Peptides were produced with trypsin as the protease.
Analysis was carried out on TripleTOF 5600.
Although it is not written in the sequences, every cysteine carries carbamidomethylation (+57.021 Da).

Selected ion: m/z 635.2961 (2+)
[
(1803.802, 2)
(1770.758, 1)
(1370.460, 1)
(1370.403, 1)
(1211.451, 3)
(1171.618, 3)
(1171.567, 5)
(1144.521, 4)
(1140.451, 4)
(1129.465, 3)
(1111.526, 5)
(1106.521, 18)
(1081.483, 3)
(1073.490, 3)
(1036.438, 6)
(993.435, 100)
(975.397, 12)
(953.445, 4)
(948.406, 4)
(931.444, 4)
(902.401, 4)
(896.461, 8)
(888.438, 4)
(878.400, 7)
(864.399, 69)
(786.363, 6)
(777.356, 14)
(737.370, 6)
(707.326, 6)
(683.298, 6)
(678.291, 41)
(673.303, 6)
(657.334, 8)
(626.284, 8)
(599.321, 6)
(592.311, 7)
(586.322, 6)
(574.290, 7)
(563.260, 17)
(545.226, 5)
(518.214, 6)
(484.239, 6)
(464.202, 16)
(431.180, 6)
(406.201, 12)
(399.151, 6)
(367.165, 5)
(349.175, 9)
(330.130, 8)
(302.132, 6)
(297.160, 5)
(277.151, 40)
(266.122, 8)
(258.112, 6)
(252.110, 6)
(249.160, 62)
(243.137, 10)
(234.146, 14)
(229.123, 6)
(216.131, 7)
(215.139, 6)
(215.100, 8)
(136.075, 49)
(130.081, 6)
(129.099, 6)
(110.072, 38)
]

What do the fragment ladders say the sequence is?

The precursor ion (m/z 635.2961, charge 2+) has a neutral mass of 1268.578 Da.

y ladder, starting at 19.018 for water plus a proton, read from the C-terminus:
y2 234.146: +215.128 = a gap, perhaps K + S
y3 349.175: +115.029 = D
y4 464.202: +115.027 = D
y5 563.260: +99.058 = V
y6 678.291: +115.031 = D
y7 777.356: +99.065 = V
y8 864.399: +87.043 = S
y9 993.435: +129.036 = E
y10 1106.521: +113.086 = L/I
Interval from the last y ion to the full peptide (MH+): 163.06 = Y

From the N-terminus, the b series, with one proton (1.007) as its origin:
b2 277.151: +276.144 = a gap, perhaps L/I + Y
b3 406.201: +129.050 = E
b? 707.326: +301.125 = a gap, perhaps D + W
b? 1036.438: +329.112 = unidentified residues
What remains between the final b ion and the whole peptide (MH+, less water)? 215.14 = a gap, perhaps K + S

These steps get as far as YLESVDVDD{215.128}, leaving the gaps open. L is written for L/I.

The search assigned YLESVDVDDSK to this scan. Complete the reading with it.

SK weighs 215.127, for the gap of 215.128.
The whole peptide comes to 1268.577 Da, against 1268.578 measured.

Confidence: secure, 99%
Peaks accounted for: imm(Y) (136.075), y2-H2O (216.131), y2 (234.146), a2 (249.160), b2 (277.151), int SVD (302.132), int DVD (330.130), y3 (349.175), b3 (406.201), int ESVD (431.180), y4 (464.202), y5 (563.260), b5-H2O (574.290), precursor-H2O^2 (626.284), y6 (678.291), b6 (707.326), y7 (777.356), y8 (864.399), y9 (993.435), b9 (1036.438), y10 (1106.521)